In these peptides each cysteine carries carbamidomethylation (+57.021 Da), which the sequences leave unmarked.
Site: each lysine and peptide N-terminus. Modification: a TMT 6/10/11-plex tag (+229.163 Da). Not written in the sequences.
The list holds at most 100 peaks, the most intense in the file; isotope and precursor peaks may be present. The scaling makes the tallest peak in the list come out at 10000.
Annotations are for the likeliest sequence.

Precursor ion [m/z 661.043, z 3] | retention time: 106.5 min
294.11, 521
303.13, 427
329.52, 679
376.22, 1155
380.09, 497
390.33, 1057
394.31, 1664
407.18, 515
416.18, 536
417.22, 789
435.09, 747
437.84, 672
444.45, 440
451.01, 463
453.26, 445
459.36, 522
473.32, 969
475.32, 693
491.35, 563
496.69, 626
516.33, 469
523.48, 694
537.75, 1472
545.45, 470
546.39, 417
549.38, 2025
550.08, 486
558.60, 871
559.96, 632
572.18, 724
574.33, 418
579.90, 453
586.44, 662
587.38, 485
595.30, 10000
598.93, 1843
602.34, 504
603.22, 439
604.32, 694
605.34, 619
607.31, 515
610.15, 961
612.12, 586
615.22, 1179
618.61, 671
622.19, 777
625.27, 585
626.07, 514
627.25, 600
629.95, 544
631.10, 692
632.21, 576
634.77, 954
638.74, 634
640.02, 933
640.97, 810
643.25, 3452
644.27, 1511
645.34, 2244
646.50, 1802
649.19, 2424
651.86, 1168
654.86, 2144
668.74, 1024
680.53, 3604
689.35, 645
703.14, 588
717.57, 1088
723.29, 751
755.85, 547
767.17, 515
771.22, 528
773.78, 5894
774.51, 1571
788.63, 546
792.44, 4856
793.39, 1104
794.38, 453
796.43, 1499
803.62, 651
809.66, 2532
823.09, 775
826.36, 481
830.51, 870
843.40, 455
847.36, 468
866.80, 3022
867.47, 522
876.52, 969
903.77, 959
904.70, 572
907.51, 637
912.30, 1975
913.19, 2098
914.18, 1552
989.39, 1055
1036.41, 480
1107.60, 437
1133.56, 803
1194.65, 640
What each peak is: 645.34: y5, 792.44: y6, 907.51: y7, 1036.41: y8, 1107.60: y9, 1194.65: y10, 394.31: b3++, 473.32: b5++, 537.75: b6++, 595.30: b7++, 668.74: b8++, 717.57: b9++, 773.78: b10++, 830.51: b11++, 793.39: y6 iso1
Putative IDs: {"KAESAEDFPILFR": "very high"}
PTMs: only the fixed ones; Elemental formula: C86[13C]8H147N19[15N]2O25; Species: Homo sapiens; Observed mass: 1980.107 Da; Stretches of unproven order: K1-E3, F12-R13

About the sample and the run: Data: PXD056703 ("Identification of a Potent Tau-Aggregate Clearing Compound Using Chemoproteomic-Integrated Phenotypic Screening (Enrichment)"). Species: Homo sapiens. Sample conditions: strain: SH-SY5Y; material: cell lysate; extract: streptavidin enrichment of probe-labelled proteins. The enzyme used for digestion was trypsin. Which instrument and fragmentation? Orbitrap Fusion Lumos and CID. The fragment scans are low resolution (about ±0.5 m/z).